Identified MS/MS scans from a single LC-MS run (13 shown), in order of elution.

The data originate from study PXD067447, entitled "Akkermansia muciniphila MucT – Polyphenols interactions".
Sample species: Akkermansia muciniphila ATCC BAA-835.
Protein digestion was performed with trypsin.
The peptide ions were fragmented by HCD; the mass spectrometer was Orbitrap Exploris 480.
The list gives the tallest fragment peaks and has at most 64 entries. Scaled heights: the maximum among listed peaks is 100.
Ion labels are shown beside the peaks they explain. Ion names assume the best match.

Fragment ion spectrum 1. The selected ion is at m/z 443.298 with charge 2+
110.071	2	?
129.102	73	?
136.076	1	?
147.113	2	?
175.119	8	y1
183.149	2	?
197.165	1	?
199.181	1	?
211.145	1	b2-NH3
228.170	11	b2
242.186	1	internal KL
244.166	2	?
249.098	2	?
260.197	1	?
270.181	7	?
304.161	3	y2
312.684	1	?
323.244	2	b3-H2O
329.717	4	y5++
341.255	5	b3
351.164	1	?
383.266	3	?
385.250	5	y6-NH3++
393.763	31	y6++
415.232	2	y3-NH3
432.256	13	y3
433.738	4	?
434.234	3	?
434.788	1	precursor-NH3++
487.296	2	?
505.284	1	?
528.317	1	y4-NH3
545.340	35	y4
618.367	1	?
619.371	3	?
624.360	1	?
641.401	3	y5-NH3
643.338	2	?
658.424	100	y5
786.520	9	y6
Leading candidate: VKLLKER
Probability correct: 0.99
Modified residues: none | Formula: C40H76N12O10 | Calculated monoisotopic mass: 884.5807 Da | Intensity explained: 66%

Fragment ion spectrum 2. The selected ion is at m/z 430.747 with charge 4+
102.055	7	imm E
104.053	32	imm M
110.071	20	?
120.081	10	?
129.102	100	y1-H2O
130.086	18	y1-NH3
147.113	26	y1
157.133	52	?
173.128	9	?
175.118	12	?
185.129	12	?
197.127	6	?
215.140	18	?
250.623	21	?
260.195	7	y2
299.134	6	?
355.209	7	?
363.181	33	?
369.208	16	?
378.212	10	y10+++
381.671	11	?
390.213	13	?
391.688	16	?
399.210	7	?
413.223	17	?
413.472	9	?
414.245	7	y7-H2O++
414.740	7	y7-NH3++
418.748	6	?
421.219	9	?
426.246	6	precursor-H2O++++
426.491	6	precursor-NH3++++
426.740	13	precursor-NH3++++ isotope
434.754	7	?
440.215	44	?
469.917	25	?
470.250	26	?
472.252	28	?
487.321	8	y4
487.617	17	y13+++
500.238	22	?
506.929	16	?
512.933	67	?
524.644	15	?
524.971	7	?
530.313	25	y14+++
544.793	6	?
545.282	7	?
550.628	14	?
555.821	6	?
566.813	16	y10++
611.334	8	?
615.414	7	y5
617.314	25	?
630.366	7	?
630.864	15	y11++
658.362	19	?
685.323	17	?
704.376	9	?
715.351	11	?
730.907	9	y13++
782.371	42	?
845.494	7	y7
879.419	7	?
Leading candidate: MKSIKGTETEKNLLK
Probability correct: 0.99
Modified residues: none | Formula: C74H134N20O24S | Calculated monoisotopic mass: 1718.9601 Da | Intensity explained: 32%
Looks chimeric with: ALEKRPFPPGQHGMR, charge 4, m/z 430.98; its peaks: y1 at 175.118 | b2 at 185.129 | y3 at 363.181 | y4 at 500.238 | y6 at 685.323 | y7 at 782.371 | y8 at 879.419

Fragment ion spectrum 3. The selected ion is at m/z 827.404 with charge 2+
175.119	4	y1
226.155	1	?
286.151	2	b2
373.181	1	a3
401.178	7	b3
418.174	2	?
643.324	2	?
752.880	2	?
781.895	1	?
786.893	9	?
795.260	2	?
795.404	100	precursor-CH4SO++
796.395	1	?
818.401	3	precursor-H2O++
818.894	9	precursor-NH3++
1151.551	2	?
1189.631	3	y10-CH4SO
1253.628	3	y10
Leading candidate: REDM[Oxidation]AQYQSLIQR
Probability correct: 0.90
Modified residues: oxidation on M4 | Formula: C68H112N22O24S | Calculated monoisotopic mass: 1652.7941 Da | Intensity explained: 86%

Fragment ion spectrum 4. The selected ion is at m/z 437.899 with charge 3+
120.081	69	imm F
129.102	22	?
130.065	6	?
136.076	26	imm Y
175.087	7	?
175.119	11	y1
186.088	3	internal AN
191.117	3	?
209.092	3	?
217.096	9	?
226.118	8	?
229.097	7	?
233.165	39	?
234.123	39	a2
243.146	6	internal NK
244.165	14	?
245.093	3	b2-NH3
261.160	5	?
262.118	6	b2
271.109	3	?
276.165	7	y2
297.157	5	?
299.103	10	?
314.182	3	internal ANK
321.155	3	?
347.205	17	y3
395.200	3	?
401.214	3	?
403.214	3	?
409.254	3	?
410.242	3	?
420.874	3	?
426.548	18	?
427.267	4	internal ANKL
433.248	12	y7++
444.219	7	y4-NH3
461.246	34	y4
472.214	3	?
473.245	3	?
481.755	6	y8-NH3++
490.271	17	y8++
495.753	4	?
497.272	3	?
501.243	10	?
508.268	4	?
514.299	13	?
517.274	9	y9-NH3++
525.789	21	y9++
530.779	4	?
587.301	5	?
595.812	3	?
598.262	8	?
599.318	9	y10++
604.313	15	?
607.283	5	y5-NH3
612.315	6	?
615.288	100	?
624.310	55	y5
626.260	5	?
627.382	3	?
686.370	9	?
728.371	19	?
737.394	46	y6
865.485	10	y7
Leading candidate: NFANKLYNATR
Probability correct: 0.99
Modified residues: none | Formula: C58H90N18O17 | Calculated monoisotopic mass: 1310.6731 Da | Intensity explained: 52%
Looks chimeric with: KTGNILVEVDPK, charge 3, m/z 438.25; its peaks: y2 at 244.165 | b4 at 401.214 | b5 at 514.299 | y5 at 587.301 | b6 at 627.382 | y6 at 686.370

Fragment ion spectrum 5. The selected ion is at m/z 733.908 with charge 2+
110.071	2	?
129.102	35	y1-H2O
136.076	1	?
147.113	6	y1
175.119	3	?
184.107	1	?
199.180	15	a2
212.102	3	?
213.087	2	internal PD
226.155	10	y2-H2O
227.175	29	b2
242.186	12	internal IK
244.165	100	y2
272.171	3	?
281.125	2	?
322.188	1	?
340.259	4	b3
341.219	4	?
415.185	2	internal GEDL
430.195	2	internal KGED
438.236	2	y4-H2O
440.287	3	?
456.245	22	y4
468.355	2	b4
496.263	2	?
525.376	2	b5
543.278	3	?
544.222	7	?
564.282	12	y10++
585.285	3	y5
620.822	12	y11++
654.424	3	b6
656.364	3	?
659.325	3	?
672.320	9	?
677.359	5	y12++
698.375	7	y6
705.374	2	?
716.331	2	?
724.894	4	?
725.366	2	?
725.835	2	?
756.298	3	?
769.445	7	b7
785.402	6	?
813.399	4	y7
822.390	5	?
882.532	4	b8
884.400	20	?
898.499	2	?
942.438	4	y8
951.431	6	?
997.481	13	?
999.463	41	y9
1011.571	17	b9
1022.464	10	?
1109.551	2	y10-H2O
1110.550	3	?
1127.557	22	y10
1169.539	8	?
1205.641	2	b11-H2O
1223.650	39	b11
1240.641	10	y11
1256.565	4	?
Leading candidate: LLIKGEDLEPDPK
Probability correct: 0.99
Modified residues: none | Formula: C66H111N15O22 | Calculated monoisotopic mass: 1465.8028 Da | Intensity explained: 76%

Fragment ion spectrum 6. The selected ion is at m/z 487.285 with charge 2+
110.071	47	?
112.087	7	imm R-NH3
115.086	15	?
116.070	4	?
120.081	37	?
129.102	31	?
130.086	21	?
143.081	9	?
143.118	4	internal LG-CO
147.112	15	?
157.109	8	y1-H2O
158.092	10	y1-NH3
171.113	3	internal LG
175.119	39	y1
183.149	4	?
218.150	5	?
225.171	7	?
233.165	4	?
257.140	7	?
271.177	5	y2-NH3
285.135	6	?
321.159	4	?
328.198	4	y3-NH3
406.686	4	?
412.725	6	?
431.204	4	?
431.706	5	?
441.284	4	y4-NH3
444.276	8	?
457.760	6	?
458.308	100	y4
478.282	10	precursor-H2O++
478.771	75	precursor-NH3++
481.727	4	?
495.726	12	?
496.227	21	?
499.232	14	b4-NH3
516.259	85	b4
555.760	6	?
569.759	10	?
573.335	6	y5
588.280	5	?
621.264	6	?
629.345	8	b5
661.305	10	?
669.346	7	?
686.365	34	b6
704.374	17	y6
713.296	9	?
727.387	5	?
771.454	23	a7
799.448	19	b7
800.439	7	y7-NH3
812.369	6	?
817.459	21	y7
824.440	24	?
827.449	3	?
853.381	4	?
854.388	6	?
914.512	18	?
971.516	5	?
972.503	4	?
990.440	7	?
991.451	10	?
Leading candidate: RLMDLGIR
Probability correct: 0.99
Modified residues: none | Formula: C41H76N14O11S | Calculated monoisotopic mass: 972.5539 Da | Intensity explained: 54%

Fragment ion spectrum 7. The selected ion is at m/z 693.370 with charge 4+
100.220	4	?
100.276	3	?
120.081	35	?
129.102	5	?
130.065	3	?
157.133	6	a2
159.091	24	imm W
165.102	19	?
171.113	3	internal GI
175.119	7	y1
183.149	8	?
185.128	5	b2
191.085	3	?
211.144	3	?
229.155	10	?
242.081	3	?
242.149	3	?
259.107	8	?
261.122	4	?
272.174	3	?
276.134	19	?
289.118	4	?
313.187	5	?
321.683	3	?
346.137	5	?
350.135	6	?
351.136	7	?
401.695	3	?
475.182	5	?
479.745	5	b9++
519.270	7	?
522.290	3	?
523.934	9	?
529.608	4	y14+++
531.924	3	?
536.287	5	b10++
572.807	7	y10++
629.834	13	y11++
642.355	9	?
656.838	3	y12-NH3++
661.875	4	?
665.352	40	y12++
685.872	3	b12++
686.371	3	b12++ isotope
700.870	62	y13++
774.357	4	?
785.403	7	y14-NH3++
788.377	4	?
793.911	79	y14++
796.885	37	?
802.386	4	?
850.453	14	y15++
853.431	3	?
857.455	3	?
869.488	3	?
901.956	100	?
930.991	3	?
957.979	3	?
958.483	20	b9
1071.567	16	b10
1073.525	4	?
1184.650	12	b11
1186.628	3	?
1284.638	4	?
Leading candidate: ALSQKDLSDLLWAANGINRQESGKR
Probability correct: 0.90
Modified residues: none | Formula: C118H196N38O39 | Calculated monoisotopic mass: 2769.4522 Da | Intensity explained: 47%

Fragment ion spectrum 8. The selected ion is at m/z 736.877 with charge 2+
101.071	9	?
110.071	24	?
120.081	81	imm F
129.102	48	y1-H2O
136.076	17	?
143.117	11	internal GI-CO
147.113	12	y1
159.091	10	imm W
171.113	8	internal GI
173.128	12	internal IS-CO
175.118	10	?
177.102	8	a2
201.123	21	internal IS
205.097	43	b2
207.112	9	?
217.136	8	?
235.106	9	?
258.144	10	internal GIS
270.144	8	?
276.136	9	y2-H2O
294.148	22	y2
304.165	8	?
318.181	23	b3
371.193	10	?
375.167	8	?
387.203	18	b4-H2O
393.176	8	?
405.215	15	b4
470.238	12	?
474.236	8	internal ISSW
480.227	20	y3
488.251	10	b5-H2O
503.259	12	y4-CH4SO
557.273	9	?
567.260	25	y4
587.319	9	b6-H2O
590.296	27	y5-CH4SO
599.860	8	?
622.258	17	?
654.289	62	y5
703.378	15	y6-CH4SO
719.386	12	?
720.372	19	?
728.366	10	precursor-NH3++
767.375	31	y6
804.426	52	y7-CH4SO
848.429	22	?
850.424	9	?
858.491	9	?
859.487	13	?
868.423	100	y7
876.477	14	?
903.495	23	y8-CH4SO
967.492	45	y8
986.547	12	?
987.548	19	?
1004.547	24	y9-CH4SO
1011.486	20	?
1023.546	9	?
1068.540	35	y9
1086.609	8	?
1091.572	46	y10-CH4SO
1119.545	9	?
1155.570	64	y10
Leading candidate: FGISTVTISSWM[Oxidation]K
Probability correct: 0.99
Modified residues: oxidation on M12 | Formula: C67H105N15O20S | Calculated monoisotopic mass: 1471.7381 Da | Intensity explained: 74%

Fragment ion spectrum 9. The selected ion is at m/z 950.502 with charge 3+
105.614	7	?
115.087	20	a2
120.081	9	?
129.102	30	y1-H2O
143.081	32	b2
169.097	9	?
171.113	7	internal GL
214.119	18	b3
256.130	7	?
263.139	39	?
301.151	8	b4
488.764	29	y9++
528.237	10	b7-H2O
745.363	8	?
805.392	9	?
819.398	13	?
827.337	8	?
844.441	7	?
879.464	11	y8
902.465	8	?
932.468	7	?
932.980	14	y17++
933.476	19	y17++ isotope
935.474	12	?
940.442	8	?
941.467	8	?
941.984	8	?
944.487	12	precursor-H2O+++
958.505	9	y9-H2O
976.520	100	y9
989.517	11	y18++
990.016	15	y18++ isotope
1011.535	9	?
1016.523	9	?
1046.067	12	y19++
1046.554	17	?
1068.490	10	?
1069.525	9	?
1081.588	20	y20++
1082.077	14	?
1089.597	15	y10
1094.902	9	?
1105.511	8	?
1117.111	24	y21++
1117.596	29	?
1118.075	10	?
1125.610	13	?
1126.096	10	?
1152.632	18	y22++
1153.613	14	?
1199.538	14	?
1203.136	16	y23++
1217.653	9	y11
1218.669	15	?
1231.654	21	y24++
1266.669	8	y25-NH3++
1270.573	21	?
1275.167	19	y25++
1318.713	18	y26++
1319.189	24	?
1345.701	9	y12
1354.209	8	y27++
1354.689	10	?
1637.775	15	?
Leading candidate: AAASSGTAAALLYGEGLQQLPPYAASSRK
Probability correct: 0.99
Modified residues: none | Formula: C125H201N35O41 | Calculated monoisotopic mass: 2848.4719 Da | Intensity explained: 56%

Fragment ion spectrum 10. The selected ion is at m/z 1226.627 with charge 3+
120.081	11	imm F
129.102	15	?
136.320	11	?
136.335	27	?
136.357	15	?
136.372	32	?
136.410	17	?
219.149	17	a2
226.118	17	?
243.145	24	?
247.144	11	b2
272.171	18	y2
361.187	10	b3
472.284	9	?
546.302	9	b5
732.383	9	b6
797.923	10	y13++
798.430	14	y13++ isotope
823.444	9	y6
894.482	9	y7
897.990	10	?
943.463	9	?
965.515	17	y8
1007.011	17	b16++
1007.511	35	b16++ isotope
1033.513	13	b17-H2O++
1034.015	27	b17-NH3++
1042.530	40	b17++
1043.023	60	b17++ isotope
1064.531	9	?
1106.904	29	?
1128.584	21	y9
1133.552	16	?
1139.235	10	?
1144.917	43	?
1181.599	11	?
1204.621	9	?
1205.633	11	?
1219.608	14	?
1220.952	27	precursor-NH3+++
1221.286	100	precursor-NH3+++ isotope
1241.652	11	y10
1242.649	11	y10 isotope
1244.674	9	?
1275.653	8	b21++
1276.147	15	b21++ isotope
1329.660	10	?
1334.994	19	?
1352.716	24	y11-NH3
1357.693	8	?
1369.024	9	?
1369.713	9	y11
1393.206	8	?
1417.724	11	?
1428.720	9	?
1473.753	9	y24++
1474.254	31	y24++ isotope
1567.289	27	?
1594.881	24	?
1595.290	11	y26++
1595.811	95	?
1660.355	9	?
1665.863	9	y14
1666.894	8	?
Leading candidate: FVNKGWNESELNRFYKAPQQLYAAQFYIPR
Probability correct: 0.90
Modified residues: none | Formula: C173H249N45O45 | Calculated monoisotopic mass: 3676.8579 Da | Intensity explained: 52%

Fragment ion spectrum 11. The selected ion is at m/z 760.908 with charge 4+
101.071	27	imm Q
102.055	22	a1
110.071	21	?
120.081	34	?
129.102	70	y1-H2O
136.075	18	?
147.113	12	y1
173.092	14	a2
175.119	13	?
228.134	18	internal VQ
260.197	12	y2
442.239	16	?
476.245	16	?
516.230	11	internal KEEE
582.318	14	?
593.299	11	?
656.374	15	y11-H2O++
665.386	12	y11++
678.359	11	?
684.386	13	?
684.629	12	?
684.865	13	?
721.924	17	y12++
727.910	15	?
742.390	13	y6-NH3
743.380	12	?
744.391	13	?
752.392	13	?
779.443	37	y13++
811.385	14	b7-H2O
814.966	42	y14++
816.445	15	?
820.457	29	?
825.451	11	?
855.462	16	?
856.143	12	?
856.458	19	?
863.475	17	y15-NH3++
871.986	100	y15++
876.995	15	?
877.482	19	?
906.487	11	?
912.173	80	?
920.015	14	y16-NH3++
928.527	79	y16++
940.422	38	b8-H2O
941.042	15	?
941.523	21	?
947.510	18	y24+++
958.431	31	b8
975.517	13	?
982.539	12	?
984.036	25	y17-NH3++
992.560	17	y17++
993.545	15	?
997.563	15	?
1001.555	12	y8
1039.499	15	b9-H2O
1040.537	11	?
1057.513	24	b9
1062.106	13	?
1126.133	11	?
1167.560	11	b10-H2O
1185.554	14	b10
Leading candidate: EAELKEEEVQLNADLSKINKQIEELK
Probability correct: 0.90
Modified residues: none | Formula: C131H222N34O48 | Calculated monoisotopic mass: 3039.5976 Da | Intensity explained: 56%

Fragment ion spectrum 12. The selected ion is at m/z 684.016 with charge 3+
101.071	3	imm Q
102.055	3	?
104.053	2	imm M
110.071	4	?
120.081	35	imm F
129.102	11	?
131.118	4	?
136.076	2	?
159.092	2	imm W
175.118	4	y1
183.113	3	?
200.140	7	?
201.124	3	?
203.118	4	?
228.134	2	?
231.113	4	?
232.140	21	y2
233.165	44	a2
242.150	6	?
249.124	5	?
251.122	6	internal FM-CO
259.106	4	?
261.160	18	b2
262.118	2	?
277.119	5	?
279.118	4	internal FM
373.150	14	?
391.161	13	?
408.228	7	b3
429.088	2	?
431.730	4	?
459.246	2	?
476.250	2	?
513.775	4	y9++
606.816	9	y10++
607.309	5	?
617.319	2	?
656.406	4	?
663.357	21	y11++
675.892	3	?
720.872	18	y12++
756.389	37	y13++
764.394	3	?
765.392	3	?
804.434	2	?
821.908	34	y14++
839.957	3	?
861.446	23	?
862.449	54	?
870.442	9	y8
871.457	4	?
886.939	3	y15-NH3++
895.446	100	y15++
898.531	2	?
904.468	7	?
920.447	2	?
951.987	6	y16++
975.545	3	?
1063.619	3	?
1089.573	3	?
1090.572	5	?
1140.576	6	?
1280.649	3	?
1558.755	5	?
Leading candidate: FIFMADIWRPQNAIDGR
Probability correct: 0.99
Modified residues: none | Formula: C94H140N26O24S | Calculated monoisotopic mass: 2049.0255 Da | Intensity explained: 60%

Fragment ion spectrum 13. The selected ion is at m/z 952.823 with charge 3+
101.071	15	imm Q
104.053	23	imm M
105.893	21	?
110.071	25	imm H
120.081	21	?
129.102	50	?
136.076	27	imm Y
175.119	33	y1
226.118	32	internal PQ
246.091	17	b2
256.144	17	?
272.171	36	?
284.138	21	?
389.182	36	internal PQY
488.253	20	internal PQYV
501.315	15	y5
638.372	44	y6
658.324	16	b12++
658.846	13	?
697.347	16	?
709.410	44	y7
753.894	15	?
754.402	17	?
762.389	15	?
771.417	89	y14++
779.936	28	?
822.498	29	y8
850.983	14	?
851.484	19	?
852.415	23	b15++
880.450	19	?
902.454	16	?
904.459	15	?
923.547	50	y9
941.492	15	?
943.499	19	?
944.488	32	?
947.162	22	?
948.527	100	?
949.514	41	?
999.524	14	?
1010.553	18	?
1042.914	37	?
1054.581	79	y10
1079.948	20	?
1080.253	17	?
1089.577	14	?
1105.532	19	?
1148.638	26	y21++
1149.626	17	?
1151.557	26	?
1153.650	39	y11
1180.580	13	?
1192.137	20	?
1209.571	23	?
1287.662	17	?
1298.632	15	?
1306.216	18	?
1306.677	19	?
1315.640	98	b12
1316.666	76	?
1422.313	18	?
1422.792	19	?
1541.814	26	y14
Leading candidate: MNNNSSSTRLPIPQYVMTLAHAAALR
Probability correct: 0.90
Modified residues: none | Formula: C122H202N38O37S2 | Calculated monoisotopic mass: 2855.4535 Da | Intensity explained: 45%